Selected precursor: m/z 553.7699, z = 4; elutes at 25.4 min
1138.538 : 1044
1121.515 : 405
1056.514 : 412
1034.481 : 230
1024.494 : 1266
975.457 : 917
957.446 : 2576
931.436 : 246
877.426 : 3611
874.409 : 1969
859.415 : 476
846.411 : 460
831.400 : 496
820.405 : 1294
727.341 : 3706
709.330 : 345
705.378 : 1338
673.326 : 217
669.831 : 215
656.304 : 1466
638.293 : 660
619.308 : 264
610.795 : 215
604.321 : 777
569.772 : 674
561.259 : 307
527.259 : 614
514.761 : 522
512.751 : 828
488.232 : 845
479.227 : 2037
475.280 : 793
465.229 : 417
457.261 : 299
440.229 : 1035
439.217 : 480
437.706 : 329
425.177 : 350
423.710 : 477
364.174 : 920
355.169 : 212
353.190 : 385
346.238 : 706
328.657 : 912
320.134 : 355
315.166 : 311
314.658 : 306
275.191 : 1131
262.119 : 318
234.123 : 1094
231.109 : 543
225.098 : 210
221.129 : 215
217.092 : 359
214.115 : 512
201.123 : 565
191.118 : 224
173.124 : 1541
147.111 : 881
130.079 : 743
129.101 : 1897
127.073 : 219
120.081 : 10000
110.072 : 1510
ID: [+26.0157]-LYHSEAFTVNFGDTEEAKK (probable)
Mods: an acetaldehyde adduct on the N-terminus | Error: +0.9 ppm | Intensity explained: 81% | Backbone bonds with an ion: 12 of 18 | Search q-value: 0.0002 | From protein: Alpha-1-antitrypsin (SERPINA1, P01009) | Position in protein: 161-179
Ion assignments:
m/z 110.072: H immonium
m/z 120.081: F immonium
m/z 129.101: y1-H2O
m/z 147.111: y1
m/z 201.123: int(TV)
m/z 225.098: int(HS)
m/z 234.123: int(NF-CO)
m/z 262.119: int(NF)
m/z 315.166: int(TVN)
m/z 328.657: b5++
m/z 353.190: y6++
m/z 355.169: b6-H2O++
m/z 364.174: b6++
m/z 425.177: int(HSEA)
m/z 437.706: b7++
m/z 439.217: y8++
m/z 440.229: b3
m/z 479.227: b8-H2O++
m/z 488.232: b8++
m/z 512.751: y9++
m/z 527.259: b4
m/z 561.259: y10-NH3++
m/z 569.772: y10++
m/z 610.795: y11-NH3++
m/z 619.308: y11++
m/z 638.293: b5-H2O
m/z 656.304: b5
m/z 669.831: y12++
m/z 705.378: y6
m/z 709.330: b6-H2O
m/z 727.341: b6
m/z 820.405: y7
m/z 846.411: a7
m/z 859.415: y8-H2O
m/z 874.409: b7
m/z 877.426: y8
m/z 957.446: b8-H2O
m/z 975.457: b8
m/z 1024.494: y9
m/z 1056.514: b9-H2O
m/z 1121.515: y10-NH3
m/z 1138.538: y10

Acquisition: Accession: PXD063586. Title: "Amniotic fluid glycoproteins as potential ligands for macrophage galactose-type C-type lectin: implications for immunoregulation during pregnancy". This sample is of Homo sapiens origin. The enzyme used for digestion was trypsin. These spectra were measured on Orbitrap Exploris 480.